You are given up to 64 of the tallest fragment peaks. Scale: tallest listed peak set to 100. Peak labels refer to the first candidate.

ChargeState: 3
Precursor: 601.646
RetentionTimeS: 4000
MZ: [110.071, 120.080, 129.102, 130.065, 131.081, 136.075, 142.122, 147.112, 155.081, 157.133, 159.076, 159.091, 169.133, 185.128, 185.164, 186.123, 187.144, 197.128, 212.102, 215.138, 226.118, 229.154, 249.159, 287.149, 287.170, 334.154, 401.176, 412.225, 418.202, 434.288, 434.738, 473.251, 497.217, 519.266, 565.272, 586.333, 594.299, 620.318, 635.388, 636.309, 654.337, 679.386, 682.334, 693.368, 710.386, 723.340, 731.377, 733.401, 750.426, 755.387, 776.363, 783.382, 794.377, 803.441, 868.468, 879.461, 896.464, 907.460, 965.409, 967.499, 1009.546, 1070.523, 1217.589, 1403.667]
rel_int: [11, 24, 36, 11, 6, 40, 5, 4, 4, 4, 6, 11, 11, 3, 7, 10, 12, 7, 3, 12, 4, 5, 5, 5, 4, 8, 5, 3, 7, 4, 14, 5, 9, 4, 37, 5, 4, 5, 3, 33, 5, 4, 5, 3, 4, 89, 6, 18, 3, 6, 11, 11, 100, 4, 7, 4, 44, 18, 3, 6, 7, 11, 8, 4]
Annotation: y3 at 418.202, y4 at 565.272, y5 at 636.309, y6 at 723.340, y7 at 794.377, y8 at 907.460, y9 at 1070.523, y10 at 1217.589, y11 at 1403.667, b2 at 215.138, b5 at 586.333, b6 at 733.401, b7 at 896.464, b8 at 1009.546, b12^2+ at 693.368, y3-NH3 at 401.176, y7-H2O at 776.363, b2-H2O at 197.128, a2 at 187.144, a7 at 868.468, int(TG-CO) at 131.081, int(IA-CO) at 157.133, int(TG) at 159.076, int(IA) at 185.128, int(GK) at 186.123, int(TGK) at 287.170, int(WF) at 334.154, int(TGKW) at 473.251, int(WFY) at 497.217, int(GKWF) at 519.266, imm(F) at 120.080, imm(Y) at 136.075, imm(W) at 159.091
Peptide: ITGKWFYIASAFRNE (confident)
Modified residues: none
Molecular formula: C86H123N21O22
Monoisotopic mass: 1801.9152 Da
Backbone bonds with an ion: 10 of 14
Order not fixed by the main ion series: I1-T2, G3-K4, R13-E15

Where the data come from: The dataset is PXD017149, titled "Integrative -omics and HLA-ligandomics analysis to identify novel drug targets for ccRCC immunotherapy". Material from Homo sapiens was analysed. Note that the peptides were measured with no protease digestion. Instrument and fragmentation method: LTQ Orbitrap, HCD.